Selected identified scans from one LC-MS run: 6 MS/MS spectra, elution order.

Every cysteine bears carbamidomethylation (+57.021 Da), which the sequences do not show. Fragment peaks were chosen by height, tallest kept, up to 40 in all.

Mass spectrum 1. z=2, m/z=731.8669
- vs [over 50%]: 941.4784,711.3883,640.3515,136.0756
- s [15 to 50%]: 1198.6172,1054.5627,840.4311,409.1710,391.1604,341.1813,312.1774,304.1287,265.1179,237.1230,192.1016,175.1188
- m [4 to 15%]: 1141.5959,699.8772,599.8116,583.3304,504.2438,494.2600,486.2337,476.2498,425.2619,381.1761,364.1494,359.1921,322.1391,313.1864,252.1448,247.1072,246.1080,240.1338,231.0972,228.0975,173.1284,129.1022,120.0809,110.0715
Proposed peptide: YTGSITEAGGTIHR [firm, 99%]
Elemental formula: C62H99N19O22; Calculated monoisotopic mass: 1461.7212 Da; Organism: Aliivibrio salmonicida
Peak identities:
110.0715	immonium H
136.0756	immonium Y
175.1188	y1
228.0975	int TGS-H2O
231.0972	int TE
237.1230	a2
246.1080	int TGS
247.1072	b2-H2O
265.1179	b2
304.1287	b3-H2O
312.1774	y2
322.1391	b3
359.1921	int TGSI
381.1761	a4
391.1604	b4-H2O
409.1710	b4
425.2619	y3
504.2438	b5-H2O
583.3304	y5
599.8116	y12++
640.3515	y6
711.3883	y7
840.4311	y8
941.4784	y9
1054.5627	y10
1141.5959	y11
1198.6172	y12

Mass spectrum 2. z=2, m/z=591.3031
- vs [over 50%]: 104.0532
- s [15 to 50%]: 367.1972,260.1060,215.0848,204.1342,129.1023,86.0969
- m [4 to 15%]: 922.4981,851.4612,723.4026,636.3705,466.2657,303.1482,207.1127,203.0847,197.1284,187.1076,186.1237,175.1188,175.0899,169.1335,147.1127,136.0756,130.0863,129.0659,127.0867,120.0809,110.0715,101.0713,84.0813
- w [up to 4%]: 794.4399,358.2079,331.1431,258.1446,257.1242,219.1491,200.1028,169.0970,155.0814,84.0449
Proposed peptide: GAMAGASGIVYGK [firm, 99%]
Elemental formula: C51H84N14O16S; Calculated monoisotopic mass: 1180.5910 Da; Organism: Aliivibrio salmonicida
Peak identities:
84.0813	immonium K-NH3
86.0969	immonium L/I
101.0713	a2
104.0532	immonium M
129.0659	b2
129.1023	y1-H2O
130.0863	y1-NH3
136.0756	immonium Y
147.1127	y1
175.0899	int AM-CO
186.1237	y2-H2O
187.1076	y2-NH3
200.1028	int AGA
203.0847	int AM
204.1342	y2
258.1446	int SGI
260.1060	b3
303.1482	a4
331.1431	b4
367.1972	y3
466.2657	y4
636.3705	y6
723.4026	y7
794.4399	y8
851.4612	y9
922.4981	y10

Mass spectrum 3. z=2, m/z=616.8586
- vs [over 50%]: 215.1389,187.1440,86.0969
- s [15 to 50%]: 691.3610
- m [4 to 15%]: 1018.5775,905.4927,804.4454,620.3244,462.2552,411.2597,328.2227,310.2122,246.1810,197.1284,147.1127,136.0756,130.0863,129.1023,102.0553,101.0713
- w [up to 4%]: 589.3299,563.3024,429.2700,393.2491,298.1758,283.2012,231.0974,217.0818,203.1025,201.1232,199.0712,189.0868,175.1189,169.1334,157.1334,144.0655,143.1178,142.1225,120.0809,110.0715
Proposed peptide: TLLTLAGTSEVK [firm, 99%]
Elemental formula: C54H97N13O19; Calculated monoisotopic mass: 1231.7024 Da; Organism: Aliivibrio salmonicida
Peak identities:
86.0969	immonium L/I
102.0553	immonium E
129.1023	y1-H2O
130.0863	y1-NH3
147.1127	y1
187.1440	a2
189.0868	int TS
197.1284	b2-H2O
199.0712	int SE-H2O
215.1389	b2
217.0818	int SE
246.1810	y2
310.2122	b3-H2O
328.2227	b3
411.2597	b4-H2O
429.2700	b4
462.2552	y4
563.3024	y5
620.3244	y6
691.3610	y7
804.4454	y8
905.4927	y9
1018.5775	y10

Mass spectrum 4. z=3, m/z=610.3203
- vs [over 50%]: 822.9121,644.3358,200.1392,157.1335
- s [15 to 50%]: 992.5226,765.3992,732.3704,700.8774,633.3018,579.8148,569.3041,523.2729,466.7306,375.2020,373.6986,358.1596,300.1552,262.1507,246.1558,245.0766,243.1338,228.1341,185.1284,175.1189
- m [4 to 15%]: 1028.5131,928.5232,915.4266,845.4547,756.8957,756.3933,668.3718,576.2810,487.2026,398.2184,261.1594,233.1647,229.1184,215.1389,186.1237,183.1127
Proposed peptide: ALDELEILGESRQEAR [firm, 99%]
Elemental formula: C76H129N23O29; Calculated monoisotopic mass: 1827.9327 Da; Organism: Aliivibrio salmonicida
Peak identities:
157.1335	a2
175.1189	y1
185.1284	b2
215.1389	int EL-CO
229.1184	int LD
243.1338	int EL
245.0766	int DE
246.1558	y2
300.1552	b3
358.1596	int LDE
373.6986	y6++
375.2020	y3
466.7306	y8++
487.2026	int DELE
523.2729	y9++
579.8148	y10++
644.3358	y11++
700.8774	y12++
756.3933	y13-H2O++
756.8957	y13-H2O++ M+1
765.3992	y13++
822.9121	y14++
915.4266	y8-NH3
1028.5131	y9-NH3

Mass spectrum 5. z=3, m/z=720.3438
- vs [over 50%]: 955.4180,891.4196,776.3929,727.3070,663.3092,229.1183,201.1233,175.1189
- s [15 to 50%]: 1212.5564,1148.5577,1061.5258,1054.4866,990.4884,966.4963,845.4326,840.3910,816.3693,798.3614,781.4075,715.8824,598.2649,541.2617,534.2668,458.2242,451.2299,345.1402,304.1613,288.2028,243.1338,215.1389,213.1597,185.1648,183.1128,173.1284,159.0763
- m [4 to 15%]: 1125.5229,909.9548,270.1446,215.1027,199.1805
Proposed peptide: IDTGATTSSISAVDIEM[Oxidation]FER [firm, 99%]
Elemental formula: C90H147N23O36S; Calculated monoisotopic mass: 2158.0100 Da; Organism: Aliivibrio salmonicida
Peak identities:
159.0763	int TG
175.1189	y1
201.1233	a2
215.1027	int VD
215.1389	int IE-CO
229.1183	b2
243.1338	int IE
304.1613	y2
345.1402	int DTGA
451.2299	y3
458.2242	b5
534.2668	y4-CH4SO
541.2617	b6-H2O
598.2649	y4
663.3092	y5-CH4SO
727.3070	y5
776.3929	y6-CH4SO
816.3693	b9-H2O
840.3910	y6
891.4196	y7-CH4SO
955.4180	y7
990.4884	y8-CH4SO
1054.4866	y8
1061.5258	y9-CH4SO
1125.5229	y9
1148.5577	y10-CH4SO
1212.5564	y10

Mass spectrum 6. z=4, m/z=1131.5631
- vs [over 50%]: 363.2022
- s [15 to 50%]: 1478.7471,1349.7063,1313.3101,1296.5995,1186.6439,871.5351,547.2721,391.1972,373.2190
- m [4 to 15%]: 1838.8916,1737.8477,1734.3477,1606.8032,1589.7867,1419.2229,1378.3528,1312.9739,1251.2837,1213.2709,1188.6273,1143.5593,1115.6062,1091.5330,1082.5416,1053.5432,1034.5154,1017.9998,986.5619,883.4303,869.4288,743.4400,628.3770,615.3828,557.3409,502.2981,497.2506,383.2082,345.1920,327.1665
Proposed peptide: YAGVPVWNGLTDEFHPTQILADFLTMQEYAEDKQLNQIK [good, 90%]
Elemental formula: C206H308N50O63S; Calculated monoisotopic mass: 4522.2155 Da; Organism: Aliivibrio salmonicida
Peak identities:
327.1665	int PTQ
363.2022	a4
383.2082	int PVW
391.1972	b4
497.2506	int PVWN
502.2981	y4
615.3828	y5
743.4400	y6
869.4288	y14++
871.5351	y7
986.5619	y8
1115.6062	y9
1186.6439	y10
1312.9739	y33+++
1313.3101	y33+++ M+1
1349.7063	y11
1378.3528	y35+++
1419.2229	y24++
1478.7471	y12
1589.7867	y13-NH3
1606.8032	y13
1737.8477	y14
1838.8916	y15

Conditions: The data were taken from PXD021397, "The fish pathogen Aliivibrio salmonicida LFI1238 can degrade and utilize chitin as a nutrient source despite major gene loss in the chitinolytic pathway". Origin (species): Aliivibrio salmonicida LFI1238. Recorded for this sample: strain: LFI1238; medium: minimal medium with 1% beta-chitin as sole carbon source; time: mid-exponential phase. Protease: trypsin. Fragment spectra were generated by HCD and measured on Q Exactive.